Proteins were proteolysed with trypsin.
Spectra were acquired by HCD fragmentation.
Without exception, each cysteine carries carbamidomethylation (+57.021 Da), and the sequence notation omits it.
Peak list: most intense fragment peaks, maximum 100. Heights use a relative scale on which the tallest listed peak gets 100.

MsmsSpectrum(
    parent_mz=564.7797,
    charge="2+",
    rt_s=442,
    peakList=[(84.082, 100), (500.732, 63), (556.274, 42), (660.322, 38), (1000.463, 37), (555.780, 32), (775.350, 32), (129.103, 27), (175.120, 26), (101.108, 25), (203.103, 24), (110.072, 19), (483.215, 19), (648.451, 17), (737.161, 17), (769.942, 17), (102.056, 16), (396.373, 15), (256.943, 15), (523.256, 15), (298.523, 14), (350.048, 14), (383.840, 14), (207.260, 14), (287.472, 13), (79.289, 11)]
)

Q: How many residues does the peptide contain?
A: The peptide is 9 residues long.

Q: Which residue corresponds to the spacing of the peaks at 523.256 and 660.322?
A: Subtraction gives 137.066, which matches the residue mass of histidine (H) (137.059).

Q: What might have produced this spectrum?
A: {"KPQDHSFNR": "very high"}

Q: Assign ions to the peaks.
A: 84.082 = imm(K-NH3), 500.732 = y8 2+, 556.274 = prec-NH3 2+, 660.322 = y5, 1000.463 = y8, 555.780 = prec-H2O 2+, 775.350 = y6, 175.120 = y1, 101.108 = a1, 110.072 = imm(H), 523.256 = y4

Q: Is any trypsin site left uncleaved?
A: It has none.

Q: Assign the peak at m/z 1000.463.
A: The peak at m/z 1000.463 belongs to y8, i.e. the last 8 residues (PQDHSFNR), charge 1+.